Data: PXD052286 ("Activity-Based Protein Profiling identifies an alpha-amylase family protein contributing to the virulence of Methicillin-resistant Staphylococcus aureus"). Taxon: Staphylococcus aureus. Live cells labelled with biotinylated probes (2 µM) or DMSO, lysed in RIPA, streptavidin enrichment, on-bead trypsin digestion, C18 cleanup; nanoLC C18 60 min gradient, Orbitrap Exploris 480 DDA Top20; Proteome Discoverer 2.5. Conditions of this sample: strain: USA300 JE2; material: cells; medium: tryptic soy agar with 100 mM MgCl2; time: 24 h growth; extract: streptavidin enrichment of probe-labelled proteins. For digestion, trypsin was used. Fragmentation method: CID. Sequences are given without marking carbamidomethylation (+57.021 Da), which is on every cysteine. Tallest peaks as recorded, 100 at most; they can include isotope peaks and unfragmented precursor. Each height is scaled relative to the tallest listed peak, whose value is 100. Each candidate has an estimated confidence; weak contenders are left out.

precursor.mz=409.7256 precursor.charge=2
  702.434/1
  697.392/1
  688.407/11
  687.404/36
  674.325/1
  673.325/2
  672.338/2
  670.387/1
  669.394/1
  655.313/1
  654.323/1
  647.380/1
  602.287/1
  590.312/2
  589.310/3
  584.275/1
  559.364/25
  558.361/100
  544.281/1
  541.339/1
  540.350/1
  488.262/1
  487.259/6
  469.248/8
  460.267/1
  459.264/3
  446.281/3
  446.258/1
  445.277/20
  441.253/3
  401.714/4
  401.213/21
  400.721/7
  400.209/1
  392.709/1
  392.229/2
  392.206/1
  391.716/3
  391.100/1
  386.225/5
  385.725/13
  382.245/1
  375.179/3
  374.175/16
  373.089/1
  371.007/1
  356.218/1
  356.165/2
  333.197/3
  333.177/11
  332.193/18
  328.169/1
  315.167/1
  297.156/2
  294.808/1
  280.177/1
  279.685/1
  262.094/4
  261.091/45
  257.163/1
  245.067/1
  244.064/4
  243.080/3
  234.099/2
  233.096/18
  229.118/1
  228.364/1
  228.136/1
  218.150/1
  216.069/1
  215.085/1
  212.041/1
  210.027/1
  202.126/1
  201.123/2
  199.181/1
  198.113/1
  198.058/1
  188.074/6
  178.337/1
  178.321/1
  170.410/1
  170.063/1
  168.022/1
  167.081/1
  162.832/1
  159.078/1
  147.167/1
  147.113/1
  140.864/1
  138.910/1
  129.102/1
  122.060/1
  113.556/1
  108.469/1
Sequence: MELLGQK [very high]
PTMs: none
Calculated monoisotopic mass: 817.4368 Da
Explained intensity: 82%
Cleavages seen: 6 of 6
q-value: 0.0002
Species: Staphylococcus aureus
Measured neutral mass: 817.437 Da
Fragment matches: 558.36 y5; 261.09 b2; 687.40 y6; 559.36 y5 iso1; 401.21 p-NH3^2; 445.28 y4; 233.10 a2; 332.19 y3; 374.18 b3; 688.41 y6 iso1; 469.25 b4-H2O; 400.72 p-H2O^2; 487.26 b4; 401.71 p-NH3^2 iso1; 262.09 b2 iso1; 459.26 a4; 375.18 b3 iso1; 446.28 y4 iso1; 243.08 b2-H2O; 333.20 y3 iso1; 356.17 b3-H2O; 672.34 b6; 234.10 a2 iso1; 488.26 b4 iso1; 669.39 y6-H2O; 147.11 y1; 356.22 internal-ELL; 315.17 y3-NH3; 129.10 y1-H2O; 541.34 y5-NH3; 460.27 a4 iso1; 544.28 b5; 655.31 b6-NH3; 654.32 b6-H2O; 279.69 y5^2; 257.16 y2-H2O